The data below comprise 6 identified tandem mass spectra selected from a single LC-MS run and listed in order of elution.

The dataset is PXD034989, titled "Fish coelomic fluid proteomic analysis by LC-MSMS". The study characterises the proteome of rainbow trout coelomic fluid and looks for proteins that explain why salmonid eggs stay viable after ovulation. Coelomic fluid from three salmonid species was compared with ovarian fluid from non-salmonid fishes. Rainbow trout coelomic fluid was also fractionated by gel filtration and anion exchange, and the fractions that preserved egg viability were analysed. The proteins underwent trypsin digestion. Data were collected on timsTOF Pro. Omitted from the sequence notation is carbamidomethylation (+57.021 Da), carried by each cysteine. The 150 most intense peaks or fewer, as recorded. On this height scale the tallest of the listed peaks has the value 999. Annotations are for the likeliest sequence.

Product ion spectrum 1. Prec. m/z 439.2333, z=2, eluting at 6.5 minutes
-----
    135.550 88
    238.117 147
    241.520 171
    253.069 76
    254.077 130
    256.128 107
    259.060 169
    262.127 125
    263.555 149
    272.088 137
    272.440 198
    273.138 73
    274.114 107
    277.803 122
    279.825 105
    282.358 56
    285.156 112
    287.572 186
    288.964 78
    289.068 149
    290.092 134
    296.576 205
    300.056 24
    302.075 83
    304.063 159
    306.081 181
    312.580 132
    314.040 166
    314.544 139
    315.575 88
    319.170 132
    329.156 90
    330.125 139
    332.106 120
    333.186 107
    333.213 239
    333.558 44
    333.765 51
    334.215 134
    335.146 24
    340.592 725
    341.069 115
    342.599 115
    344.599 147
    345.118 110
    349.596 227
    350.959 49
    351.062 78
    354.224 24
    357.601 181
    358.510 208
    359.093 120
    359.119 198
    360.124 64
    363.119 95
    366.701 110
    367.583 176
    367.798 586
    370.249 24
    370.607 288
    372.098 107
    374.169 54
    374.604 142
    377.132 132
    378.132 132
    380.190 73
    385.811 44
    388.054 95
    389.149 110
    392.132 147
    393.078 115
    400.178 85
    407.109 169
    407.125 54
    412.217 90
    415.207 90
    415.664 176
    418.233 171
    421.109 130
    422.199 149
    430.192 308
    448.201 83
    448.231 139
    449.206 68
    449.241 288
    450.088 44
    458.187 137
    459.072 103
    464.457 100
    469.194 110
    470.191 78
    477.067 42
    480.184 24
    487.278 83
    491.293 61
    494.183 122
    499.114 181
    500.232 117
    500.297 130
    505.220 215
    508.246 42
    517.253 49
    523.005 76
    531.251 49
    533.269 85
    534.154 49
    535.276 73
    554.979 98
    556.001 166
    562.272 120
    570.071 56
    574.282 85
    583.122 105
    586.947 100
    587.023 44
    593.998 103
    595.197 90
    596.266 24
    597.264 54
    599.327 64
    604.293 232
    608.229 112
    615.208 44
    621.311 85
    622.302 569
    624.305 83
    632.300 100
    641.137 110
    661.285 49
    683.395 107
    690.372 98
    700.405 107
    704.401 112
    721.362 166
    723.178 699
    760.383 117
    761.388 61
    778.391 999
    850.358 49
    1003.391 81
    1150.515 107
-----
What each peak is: [(333.213, "y3"), (412.217, "b5-H2O"), (448.231, "y4"), (517.253, "y5-H2O"), (535.276, "y5"), (604.293, "y6-H2O"), (622.302, "y6"), (632.300, "b7"), (721.362, "y7"), (760.383, "y8-H2O"), (761.388, "y8-H2O M+1"), (778.391, "y8")]
Possible sequences: {"VGVSSDSVK": "95%"}

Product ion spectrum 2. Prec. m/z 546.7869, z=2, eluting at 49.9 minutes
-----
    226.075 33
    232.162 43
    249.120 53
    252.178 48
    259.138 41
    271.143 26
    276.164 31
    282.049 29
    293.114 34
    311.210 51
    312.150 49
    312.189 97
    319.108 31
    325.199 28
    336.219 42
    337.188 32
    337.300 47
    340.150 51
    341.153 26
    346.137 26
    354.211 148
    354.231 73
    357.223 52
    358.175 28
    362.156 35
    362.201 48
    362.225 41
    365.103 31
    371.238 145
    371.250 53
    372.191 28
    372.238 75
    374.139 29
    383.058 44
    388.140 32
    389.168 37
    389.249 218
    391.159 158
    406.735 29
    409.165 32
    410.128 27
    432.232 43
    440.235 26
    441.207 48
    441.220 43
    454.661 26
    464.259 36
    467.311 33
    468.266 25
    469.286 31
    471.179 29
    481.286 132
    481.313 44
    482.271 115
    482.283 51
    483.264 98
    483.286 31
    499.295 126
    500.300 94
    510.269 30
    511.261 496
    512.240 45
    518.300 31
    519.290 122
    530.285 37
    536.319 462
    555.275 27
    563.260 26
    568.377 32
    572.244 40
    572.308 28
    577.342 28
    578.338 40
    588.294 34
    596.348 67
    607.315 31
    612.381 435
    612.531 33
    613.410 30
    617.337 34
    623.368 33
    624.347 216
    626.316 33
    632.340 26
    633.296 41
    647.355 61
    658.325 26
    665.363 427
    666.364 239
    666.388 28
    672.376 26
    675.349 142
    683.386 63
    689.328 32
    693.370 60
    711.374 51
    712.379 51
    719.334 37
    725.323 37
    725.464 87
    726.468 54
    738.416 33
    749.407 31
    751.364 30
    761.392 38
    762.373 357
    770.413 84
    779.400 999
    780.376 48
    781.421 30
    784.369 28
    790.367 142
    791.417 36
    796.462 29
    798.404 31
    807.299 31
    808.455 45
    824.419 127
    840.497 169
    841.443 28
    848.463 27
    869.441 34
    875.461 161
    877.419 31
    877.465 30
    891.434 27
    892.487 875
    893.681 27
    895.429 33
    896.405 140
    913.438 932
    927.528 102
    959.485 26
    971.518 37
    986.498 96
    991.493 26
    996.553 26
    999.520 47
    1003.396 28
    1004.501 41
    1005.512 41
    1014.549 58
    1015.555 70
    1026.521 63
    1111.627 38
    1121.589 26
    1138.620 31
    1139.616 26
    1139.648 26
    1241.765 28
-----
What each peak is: [(259.138, "y2-NH3"), (276.164, "y2"), (371.238, "y3-H2O"), (372.238, "y3-H2O M+1"), (389.249, "y3"), (391.159, "int(NEF)"), (511.261, "y8++"), (518.300, "y4-H2O"), (519.290, "y4-NH3"), (536.319, "y4"), (647.355, "y5-H2O"), (665.363, "y5"), (666.364, "y5 M+1"), (761.392, "y6-H2O"), (762.373, "y6-NH3"), (779.400, "y6"), (875.461, "y7-NH3"), (892.487, "y7"), (1004.501, "y8-NH3"), (1005.512, "y8-NH3 M+1")]
Possible sequences: {"AELNEFLTR": "98%"}
Likely also present: RPGAEISSDLLQPVR (3+), giving y4 499.295, y5 612.381, b6 624.347, b7 711.374, y6 725.464, b8 798.404, y7 840.497, b9 913.438, y8 927.528, y9 1014.549, b10 1026.521

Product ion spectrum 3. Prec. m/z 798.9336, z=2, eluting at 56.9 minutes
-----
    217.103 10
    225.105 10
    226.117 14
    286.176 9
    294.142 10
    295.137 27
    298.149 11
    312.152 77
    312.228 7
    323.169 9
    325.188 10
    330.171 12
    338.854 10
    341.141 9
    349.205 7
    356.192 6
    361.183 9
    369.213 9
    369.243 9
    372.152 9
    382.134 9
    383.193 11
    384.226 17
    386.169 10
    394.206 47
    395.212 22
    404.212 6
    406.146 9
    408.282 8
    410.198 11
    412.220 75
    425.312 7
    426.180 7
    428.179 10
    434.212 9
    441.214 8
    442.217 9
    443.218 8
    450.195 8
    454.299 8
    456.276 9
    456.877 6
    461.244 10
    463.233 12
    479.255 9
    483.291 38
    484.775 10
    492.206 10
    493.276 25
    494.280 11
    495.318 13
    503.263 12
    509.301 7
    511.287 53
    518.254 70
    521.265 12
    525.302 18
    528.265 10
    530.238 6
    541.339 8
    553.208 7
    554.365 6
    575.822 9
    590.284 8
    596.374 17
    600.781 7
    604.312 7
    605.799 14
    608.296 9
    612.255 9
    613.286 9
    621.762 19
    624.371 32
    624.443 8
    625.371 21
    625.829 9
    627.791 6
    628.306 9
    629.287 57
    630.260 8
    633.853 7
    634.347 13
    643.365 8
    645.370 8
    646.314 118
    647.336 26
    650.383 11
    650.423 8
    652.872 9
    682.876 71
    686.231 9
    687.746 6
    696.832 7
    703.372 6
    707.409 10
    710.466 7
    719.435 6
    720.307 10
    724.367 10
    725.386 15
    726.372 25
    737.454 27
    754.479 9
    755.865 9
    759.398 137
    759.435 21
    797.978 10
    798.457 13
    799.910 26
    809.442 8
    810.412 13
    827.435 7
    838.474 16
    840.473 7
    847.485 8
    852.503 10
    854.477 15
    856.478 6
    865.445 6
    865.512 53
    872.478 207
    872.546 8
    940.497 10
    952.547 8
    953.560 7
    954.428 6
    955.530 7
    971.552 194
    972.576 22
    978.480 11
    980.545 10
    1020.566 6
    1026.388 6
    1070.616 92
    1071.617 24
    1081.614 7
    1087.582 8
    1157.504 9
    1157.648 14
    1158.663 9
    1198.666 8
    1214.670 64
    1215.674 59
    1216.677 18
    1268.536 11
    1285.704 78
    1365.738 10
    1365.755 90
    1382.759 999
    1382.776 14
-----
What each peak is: [(226.117, "int(PAG)"), (286.176, "int(SVV)"), (294.142, "b3-H2O"), (312.152, "b3"), (312.228, "int(VVL)"), (325.188, "int(VPAG)"), (356.192, "int(LQGG)"), (372.152, "int(QGGE)"), (383.193, "b4"), (404.212, "y3"), (412.220, "int(PAGSV)"), (425.312, "int(VVLL)"), (454.299, "int(VLLQ)"), (511.287, "int(PAGSVV)"), (518.254, "y5"), (608.296, "b7-H2O"), (628.306, "y6-H2O"), (629.287, "y6-NH3"), (634.347, "y13-H2O++"), (643.365, "y13++"), (646.314, "y6"), (682.876, "y14-H2O++"), (725.386, "b8"), (759.398, "y7"), (838.474, "b9"), (854.477, "y8-H2O"), (872.478, "y8"), (971.552, "y9"), (1070.616, "y10"), (1071.617, "y10 M+1"), (1157.648, "y11"), (1214.670, "y12"), (1215.674, "y12 M+1"), (1216.677, "y12 M+2"), (1285.704, "y13"), (1365.738, "y14-NH3"), (1382.759, "y14")]
Possible sequences: {"DVPAGSVVLLQGGEQK": "99%"}

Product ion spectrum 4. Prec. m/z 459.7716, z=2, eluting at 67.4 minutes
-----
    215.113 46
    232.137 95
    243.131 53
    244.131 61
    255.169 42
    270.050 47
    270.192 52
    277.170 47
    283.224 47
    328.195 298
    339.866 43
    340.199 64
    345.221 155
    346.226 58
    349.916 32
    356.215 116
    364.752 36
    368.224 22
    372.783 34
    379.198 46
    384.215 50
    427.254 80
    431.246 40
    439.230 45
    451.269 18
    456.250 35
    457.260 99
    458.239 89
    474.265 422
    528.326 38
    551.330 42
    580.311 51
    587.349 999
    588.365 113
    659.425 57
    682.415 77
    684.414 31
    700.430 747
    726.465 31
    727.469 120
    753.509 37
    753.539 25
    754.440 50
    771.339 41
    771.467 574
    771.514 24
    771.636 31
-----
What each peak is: [(215.113, "y2-NH3"), (232.137, "y2"), (243.131, "int(LE)"), (328.195, "y3-NH3"), (345.221, "y3"), (346.226, "y3 M+1"), (356.215, "int(LLE)"), (427.254, "int(ALLE)"), (456.250, "y4-H2O"), (474.265, "y4"), (587.349, "y5"), (682.415, "y6-H2O"), (700.430, "y6"), (754.440, "y7-NH3"), (771.467, "y7")]
Possible sequences: {"FALLEIGR": "98%"}

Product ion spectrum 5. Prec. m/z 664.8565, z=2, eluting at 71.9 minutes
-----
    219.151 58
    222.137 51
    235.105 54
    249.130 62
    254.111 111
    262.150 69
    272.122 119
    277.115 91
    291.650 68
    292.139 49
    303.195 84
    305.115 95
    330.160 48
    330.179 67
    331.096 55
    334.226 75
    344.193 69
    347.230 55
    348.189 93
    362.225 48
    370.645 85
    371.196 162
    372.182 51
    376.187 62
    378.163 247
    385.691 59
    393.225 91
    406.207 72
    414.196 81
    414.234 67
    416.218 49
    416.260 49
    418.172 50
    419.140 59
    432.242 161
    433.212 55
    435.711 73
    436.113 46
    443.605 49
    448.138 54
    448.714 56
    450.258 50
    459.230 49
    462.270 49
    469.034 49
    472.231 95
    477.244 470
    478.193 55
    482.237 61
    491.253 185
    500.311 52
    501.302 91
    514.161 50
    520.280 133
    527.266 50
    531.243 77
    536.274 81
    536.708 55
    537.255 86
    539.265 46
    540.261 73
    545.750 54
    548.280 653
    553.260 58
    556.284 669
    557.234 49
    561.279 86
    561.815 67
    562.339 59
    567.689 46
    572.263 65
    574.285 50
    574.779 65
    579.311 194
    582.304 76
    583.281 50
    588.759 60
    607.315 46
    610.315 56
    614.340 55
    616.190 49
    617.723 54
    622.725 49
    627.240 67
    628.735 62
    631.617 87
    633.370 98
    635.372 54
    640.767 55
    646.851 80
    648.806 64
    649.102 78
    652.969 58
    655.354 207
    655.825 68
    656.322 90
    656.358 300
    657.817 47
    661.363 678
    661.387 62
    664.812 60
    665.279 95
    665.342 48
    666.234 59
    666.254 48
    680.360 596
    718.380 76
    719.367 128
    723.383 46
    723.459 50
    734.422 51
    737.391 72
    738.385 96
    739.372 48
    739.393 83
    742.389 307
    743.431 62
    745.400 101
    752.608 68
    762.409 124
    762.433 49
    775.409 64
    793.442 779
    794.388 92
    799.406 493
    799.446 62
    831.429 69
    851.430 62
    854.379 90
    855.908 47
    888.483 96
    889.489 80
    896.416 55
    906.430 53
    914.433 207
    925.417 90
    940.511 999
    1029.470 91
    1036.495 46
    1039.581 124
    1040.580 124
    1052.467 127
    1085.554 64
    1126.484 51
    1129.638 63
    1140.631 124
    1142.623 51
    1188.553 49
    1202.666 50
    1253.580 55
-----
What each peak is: [(272.122, "b3-H2O"), (330.179, "int(TVF-H2O)"), (348.189, "int(TVF)"), (371.196, "b4-H2O"), (376.187, "int(FEV)"), (378.163, "int(TFE)"), (414.234, "y4-H2O"), (432.242, "y4"), (491.253, "int(ITFE)"), (536.274, "b5"), (561.815, "y10-H2O++"), (579.311, "y5"), (680.360, "y6"), (793.442, "y7"), (940.511, "y8"), (1039.581, "y9"), (1040.580, "y9 M+1"), (1140.631, "y10")]
Possible sequences: {"STTVFITFEVGK": "99%"}

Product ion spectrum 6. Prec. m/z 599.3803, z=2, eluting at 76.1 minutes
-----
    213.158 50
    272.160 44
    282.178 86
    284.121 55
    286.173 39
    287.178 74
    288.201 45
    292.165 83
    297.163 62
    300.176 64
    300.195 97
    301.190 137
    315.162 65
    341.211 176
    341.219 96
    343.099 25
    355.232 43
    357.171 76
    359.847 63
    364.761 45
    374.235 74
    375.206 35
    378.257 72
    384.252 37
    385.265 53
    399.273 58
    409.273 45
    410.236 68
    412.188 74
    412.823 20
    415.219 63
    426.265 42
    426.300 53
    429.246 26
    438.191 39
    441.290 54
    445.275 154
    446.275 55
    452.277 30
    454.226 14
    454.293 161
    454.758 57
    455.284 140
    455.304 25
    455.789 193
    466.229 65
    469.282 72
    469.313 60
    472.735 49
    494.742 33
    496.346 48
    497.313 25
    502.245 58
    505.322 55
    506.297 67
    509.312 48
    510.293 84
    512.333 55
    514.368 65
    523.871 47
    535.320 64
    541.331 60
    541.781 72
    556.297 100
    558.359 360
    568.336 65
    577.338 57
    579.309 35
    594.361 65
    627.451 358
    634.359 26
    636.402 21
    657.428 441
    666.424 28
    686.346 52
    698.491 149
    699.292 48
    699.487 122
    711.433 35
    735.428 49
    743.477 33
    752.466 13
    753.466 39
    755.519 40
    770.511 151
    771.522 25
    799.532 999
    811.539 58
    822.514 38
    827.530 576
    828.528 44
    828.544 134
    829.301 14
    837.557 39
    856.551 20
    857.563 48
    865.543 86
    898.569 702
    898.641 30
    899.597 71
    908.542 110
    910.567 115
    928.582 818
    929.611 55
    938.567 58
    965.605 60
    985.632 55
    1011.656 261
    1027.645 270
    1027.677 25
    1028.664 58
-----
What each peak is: [(282.178, "b3-H2O"), (300.195, "b3"), (341.219, "int(VLAG)"), (355.232, "int(LAGI)"), (374.235, "y3"), (410.236, "b5-H2O"), (445.275, "y4"), (446.275, "y4 M+1"), (541.331, "b6"), (558.359, "y5"), (657.428, "y6"), (770.511, "y7"), (827.530, "y8"), (828.528, "y8 M+1"), (898.569, "y9"), (910.567, "a10"), (938.567, "b10"), (1011.656, "y10")]
Possible sequences: {"SVLAGIVIANLK": "99%"}